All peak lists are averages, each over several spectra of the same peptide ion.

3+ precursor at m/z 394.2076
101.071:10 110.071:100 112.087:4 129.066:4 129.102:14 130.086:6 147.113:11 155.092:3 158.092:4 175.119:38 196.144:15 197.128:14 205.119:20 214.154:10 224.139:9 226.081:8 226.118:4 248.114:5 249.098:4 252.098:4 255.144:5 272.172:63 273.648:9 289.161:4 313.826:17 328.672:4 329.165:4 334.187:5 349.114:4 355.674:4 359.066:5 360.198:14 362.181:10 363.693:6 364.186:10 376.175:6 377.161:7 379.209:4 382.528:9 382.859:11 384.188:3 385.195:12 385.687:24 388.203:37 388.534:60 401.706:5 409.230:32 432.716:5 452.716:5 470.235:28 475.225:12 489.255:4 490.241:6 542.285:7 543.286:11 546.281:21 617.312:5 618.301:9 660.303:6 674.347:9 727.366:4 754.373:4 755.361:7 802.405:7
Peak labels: 110.071: imm. H, 272.172: y2+, 388.534: p-NH3+++, 175.119: y1+, 388.203: p-H2O+++, 409.230: y3+, 470.235: y7++, 205.119: y3++, 313.826: y7+++, 214.154: a2+, 101.071: a1+, 362.181: b3-NH3+, 273.648: y4++, 674.347: y5+, 224.139: b2-H2O+, 618.301: b5-NH3+, 755.361: b6-NH3+, 802.405: y6+, 490.241: b4-NH3+, 401.706: y6++, 617.312: b5-H2O+, 255.144: y2-NH3+, 379.209: b3+, 112.087: imm. R-NH3, 158.092: y1-NH3+, 754.373: b6-H2O+, 329.165: y5-NH3++, 489.255: b4-H2O+
Call: QLHQQHHPR
Estimated confidence: secure, 99%
Calculated monoisotopic mass: 1179.6010 Da; Cleavages seen: 7 of 8; Taxon: Escherichia coli; Order taken from the database: Q1-L2

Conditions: Taxonomy: Escherichia coli. For these spectra the fragmentation method was HCD.